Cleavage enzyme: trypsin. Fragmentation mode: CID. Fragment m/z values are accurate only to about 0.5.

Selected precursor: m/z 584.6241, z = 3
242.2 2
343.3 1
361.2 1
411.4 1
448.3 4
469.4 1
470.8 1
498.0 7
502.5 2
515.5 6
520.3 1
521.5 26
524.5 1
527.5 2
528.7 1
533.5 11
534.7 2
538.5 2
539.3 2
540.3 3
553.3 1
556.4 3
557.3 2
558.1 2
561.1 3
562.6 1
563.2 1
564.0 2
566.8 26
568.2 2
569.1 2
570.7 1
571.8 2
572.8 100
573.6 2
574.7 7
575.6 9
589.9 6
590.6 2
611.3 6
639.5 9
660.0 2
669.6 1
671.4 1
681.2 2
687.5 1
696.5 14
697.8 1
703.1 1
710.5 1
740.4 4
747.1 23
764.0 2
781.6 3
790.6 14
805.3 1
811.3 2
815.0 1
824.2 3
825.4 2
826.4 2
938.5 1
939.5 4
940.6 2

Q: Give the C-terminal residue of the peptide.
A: K, lysine.

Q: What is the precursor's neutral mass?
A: (m/z − 1.00728) × 3 = 1750.850 Da.

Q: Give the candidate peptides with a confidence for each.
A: DGSTNVLAGDRYEINK - 99%

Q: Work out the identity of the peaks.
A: y8^2 at 498.0, y14-H2O^3 at 521.5, y14^3 at 527.5, y9^2 at 533.5, b6-H2O at 556.4, y10^2 at 589.9, y11^2 at 639.5, y12^2 at 696.5, b8-H2O at 740.4, y13^2 at 747.1, y14-H2O^2 at 781.6, y14^2 at 790.6

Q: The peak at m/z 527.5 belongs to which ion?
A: m/z 527.5 is y14^3: the last 14 residues (STNVLAGDRYEINK), charge 3+.

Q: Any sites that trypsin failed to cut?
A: Yes; the enzyme missed 1, after R11.